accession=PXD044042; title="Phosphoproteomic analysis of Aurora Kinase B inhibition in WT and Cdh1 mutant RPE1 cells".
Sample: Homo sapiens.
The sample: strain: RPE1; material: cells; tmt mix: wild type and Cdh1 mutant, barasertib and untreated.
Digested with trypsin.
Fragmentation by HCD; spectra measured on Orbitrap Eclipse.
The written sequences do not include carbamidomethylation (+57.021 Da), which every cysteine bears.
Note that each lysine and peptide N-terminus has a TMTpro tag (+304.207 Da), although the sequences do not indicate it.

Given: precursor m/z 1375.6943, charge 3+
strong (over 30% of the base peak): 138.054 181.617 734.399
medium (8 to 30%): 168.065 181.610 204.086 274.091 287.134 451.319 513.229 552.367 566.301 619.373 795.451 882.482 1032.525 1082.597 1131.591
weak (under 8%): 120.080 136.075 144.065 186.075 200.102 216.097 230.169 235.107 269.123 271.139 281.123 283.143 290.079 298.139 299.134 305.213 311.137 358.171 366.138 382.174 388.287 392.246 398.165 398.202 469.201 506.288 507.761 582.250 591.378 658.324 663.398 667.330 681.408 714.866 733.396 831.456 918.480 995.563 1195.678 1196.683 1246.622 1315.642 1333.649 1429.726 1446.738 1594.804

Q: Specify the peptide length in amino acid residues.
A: 33 amino acid residues.

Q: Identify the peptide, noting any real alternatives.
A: SNLDPSNVDSLFYAAQASQALSGCEISISNETK - confident

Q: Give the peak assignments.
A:
* 120.080 = immonium F
* 136.075 = immonium Y
* 200.102 = int. AQ
* 216.097 = int. SQ
* 235.107 = int. YA
* 269.123 = int. QAS-H2O
* 271.139 = int. AAQ
* 281.123 = int. PSN-H2O
* 283.143 = int. FY-CO
* 287.134 = int. QAS
* 290.079 = int. CE
* 299.134 = int. PSN
* 305.213 = whole tag
* 311.137 = int. FY
* 358.171 = int. AQAS
* 382.174 = int. FYA
* 392.246 = b_1
* 398.202 = int. PSNV
* 451.319 = y_1
* 506.288 = b_2
* 513.229 = int. PSNVD
* 552.367 = y_2
* 591.378 = a_3
* 619.373 = b_3
* 663.398 = y_3-H2O
* 681.408 = y_3
* 734.399 = b_4
* 795.451 = y_4
* 831.456 = b_5
* 882.482 = y_5
* 918.480 = b_6
* 995.563 = y_6
* 1032.525 = b_7
* 1082.597 = y_7
* 1131.591 = b_8
* 1195.678 = y_8
* 1196.683 = y_8 iso1
* 1246.622 = b_9
* 1315.642 = b_10-H2O
* 1333.649 = b_10
* 1446.738 = b_11